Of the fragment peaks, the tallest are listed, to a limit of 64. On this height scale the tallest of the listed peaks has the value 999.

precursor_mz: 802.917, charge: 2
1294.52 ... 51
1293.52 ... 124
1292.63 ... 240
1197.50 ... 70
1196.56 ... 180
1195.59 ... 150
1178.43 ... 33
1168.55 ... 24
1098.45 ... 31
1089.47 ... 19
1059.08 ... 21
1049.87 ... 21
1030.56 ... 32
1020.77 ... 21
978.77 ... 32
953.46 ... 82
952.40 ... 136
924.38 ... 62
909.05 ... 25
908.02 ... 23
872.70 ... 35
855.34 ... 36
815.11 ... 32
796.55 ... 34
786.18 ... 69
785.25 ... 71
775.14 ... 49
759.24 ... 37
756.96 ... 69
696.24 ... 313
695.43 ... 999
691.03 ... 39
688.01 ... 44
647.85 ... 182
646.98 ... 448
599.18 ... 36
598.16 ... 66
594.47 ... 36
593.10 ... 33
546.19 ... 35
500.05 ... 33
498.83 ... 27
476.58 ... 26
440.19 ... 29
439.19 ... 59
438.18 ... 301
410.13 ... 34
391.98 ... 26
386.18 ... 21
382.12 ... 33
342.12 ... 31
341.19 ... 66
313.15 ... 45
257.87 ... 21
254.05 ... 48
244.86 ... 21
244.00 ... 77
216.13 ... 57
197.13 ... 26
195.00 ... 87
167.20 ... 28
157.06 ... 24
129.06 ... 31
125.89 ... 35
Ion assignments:
m/z 695.43: y15++
m/z 646.98: y14++
m/z 438.18: y4
m/z 1292.63: y14
m/z 1195.59: y13
m/z 1293.52: y14 isotope
m/z 244.00: y2
m/z 341.19: y3
m/z 439.19: y4 isotope
m/z 216.13: b3
m/z 313.15: b4
m/z 796.55: y8
m/z 410.13: b5
m/z 382.12: a5
m/z 129.06: y1-H2O
m/z 1098.45: y12
Candidates: {"SGAPPPSGSAVSTAPPPK": 0.99}
Formula: C70H113N19O24 | Residues whose order the peaks leave open: S1-A3, S7-A10, V11-A14, P17-K18

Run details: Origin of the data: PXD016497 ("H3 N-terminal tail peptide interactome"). In terms of species, the sample is from Xenopus laevis. Experimental condition: material: egg extract; extract: biotinylated H3.3 N-terminal tail peptide pull-down, streptavidin beads. The proteins had been digested by trypsin. MS instrument: Orbitrap Fusion | fragmentation: HCD. Fragment tolerance: 0.5 m/z.